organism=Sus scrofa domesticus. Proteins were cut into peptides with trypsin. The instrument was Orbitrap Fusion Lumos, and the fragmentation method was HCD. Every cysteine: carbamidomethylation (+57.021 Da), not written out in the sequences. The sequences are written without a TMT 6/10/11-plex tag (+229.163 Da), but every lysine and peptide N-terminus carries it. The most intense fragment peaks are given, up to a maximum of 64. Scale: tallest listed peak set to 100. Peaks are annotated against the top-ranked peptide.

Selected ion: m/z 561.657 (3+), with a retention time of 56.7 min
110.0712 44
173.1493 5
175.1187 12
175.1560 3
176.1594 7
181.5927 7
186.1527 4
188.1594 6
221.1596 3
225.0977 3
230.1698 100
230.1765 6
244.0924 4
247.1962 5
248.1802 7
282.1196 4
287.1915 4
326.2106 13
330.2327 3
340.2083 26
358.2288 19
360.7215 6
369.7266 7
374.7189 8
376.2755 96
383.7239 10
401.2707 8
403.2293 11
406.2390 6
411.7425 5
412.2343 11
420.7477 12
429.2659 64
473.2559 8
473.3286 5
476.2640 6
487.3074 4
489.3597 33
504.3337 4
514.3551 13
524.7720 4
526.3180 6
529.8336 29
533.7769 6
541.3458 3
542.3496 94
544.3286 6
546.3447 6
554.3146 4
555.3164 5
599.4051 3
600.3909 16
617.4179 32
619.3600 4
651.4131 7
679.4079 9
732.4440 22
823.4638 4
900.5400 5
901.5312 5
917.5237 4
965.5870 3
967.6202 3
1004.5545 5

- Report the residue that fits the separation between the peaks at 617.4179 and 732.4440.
  A residue mass of 115.0269, that of asparagine (N) with deamidation, matches the observed gap of 115.0261.

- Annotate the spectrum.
  110.0712 -> H immonium, 225.0977 -> int HS, 230.1698 -> intact tag, 244.0924 -> int QN[Deamidated], 282.1196 -> int HSG, 330.2327 -> a1, 340.2083 -> b4++, 358.2288 -> b1, 374.7189 -> b5-H2O++, 376.2755 -> y1, 383.7239 -> b5++, 401.2707 -> a2, 403.2293 -> b6-H2O++, 412.2343 -> b6++, 429.2659 -> b2, 476.2640 -> b7++, 489.3597 -> y2, 514.3551 -> a3, 524.7720 -> b8-H2O++, 533.7769 -> b8++, 542.3496 -> b3, 599.4051 -> y3-H2O, 600.3909 -> y3-NH3, 617.4179 -> y3, 651.4131 -> a4, 679.4079 -> b4, 732.4440 -> y4, 823.4638 -> b6, 917.5237 -> y6, 1004.5545 -> y7

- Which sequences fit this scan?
  QALHSGQN[Deamidated]QLK
Confidence: 99%